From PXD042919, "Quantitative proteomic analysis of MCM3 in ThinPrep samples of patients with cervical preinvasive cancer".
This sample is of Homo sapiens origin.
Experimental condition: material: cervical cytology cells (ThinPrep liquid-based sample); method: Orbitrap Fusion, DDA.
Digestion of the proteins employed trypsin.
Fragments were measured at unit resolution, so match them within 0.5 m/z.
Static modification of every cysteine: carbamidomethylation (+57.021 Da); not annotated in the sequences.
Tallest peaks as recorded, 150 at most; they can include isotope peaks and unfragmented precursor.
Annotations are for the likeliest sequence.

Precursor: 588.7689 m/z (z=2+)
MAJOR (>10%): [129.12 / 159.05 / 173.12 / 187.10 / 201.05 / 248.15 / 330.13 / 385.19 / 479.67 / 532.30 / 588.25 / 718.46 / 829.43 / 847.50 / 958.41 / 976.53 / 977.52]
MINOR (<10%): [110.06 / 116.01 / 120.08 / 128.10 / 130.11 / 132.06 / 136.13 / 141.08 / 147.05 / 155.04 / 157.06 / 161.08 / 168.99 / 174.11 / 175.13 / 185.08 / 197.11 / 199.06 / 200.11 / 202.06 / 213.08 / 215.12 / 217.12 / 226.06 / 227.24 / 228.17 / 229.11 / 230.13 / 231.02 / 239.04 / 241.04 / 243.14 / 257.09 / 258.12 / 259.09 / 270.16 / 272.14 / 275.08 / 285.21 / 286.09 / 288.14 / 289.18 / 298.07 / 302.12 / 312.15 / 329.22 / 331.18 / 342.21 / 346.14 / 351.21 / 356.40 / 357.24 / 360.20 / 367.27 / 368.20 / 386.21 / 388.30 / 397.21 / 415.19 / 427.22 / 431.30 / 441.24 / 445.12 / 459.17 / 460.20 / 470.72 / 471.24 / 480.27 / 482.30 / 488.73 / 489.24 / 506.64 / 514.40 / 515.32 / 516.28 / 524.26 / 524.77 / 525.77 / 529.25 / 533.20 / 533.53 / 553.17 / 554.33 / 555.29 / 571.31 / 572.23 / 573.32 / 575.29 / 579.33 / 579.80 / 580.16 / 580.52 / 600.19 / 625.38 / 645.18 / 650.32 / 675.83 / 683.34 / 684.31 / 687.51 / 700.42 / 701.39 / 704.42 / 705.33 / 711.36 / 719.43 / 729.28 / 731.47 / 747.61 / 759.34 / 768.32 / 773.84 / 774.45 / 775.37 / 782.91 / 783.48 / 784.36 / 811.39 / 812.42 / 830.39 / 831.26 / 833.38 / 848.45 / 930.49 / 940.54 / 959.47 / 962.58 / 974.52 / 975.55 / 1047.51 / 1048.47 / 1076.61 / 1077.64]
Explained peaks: none made
Candidates, best first: no confident match
Observed mass: 1175.523 Da